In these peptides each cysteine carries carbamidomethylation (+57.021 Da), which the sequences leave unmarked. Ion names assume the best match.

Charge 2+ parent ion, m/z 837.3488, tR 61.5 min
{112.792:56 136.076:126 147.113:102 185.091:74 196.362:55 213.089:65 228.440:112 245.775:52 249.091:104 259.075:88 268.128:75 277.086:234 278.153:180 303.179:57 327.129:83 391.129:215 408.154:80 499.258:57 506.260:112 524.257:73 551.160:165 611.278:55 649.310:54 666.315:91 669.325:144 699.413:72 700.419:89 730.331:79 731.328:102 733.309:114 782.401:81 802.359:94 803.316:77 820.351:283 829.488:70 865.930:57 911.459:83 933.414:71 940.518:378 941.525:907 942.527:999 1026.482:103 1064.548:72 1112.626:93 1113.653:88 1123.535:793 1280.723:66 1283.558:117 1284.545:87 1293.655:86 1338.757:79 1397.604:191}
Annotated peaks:
  136.076 immonium Y
  147.113 y1
  249.091 a2
  259.075 b2-H2O
  277.086 b2
  278.153 y2
  327.129 b3-CH4SO
  391.129 b3
  506.260 y4
  551.160 b4
  669.325 y5
  782.401 y6
  911.459 y7
  1026.482 y8
  1123.535 y9
  1283.558 y10
  1397.604 y11
Rank 1: M[Oxidation]ENCPDELYDIMK (confidence 0.99)
Molecular formula: C69H108N16O26S3
Bond coverage: 10 of 12
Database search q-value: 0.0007
From protein: Tyrosine-protein kinase Lyn (Lyn, Q07014)
Position in protein: 465-477
Protein's organism: Rattus norvegicus
Neutral mass: 1672.683 Da
Residues whose order the peaks leave open: M1-E2, D10-I11

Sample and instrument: organism=Rattus norvegicus. The study profiles the proteins in two decellularized rat-derived scaffolds to judge their capacity to induce vascular regeneration as vascular grafts. It compares a decellularized polycaprolactone fiber skeleton reinforced biotube with decellularized thoracic artery using label-free proteomics. Conditions of this sample: material: decellularized polycaprolactone fiber reinforced biotube. The protease used was trypsin. Setup: Orbitrap Fusion, HCD.